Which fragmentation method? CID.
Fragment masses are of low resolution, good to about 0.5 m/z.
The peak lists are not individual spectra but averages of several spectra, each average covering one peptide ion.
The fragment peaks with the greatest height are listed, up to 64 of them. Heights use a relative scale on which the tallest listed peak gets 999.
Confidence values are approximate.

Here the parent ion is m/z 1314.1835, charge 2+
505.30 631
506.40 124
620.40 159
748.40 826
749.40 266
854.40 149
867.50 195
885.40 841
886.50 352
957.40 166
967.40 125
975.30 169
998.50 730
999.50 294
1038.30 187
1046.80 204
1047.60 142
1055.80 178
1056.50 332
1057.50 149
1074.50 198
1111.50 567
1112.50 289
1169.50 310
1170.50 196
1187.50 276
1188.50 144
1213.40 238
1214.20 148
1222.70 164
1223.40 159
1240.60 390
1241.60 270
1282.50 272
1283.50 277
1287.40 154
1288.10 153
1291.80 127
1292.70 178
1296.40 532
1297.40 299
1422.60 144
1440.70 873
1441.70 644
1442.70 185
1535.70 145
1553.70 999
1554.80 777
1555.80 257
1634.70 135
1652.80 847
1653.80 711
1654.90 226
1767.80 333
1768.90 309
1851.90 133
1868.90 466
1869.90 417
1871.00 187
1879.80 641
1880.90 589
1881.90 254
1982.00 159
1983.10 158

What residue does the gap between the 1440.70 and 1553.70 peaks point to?
Observed 113.00, residue mass 113.08, matched to leucine or isoleucine (L/I).

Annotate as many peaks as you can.
505.30 y(5)
748.40 y(8) +GAD
885.40 y(9) +H
998.50 y(10) +L
1111.50 y(11) +I
1240.60 y(12) +E
1440.70 y(14) +IS
1553.70 y(15) +L
1652.80 y(16) +V
1767.80 y(17) +D
1868.90 y(18) +T
1982.00 y(19) +L
1055.80 y(20)++ +Q
1213.40 y(23)++ +SVE
975.30 b(9)
1074.50 b(10) +V
1187.50 b(11) +L
1879.80 b(17)
1422.60 y(14)-H2O
1535.70 y(15)-H2O
957.40 b(9)-H2O
1056.50 b(10)-H2O
1282.50 b(12)-H2O
1283.50 b(12)-NH3
1169.50 b(11)-H2O or y(22)++
1851.90 y(18)-NH3 or a(17)
506.40 y(5) M+1
749.40 y(8) M+1
886.50 y(9) M+1
999.50 y(10) M+1
1112.50 y(11) M+1
1188.50 b(11) M+1
1241.60 y(12) M+1
1441.70 y(14) M+1
1554.80 y(15) M+1
1653.80 y(16) M+1
1768.90 y(17) M+1
1869.90 y(18) M+1
1880.90 b(17) M+1
1983.10 y(19) M+1

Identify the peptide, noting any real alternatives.
AMSVEQLTDVLISEILHGADGTSIK 0.99

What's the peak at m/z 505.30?
The peak at m/z 505.30 comes from y(5), that is, the last 5 residues (GTSIK), charge 1+.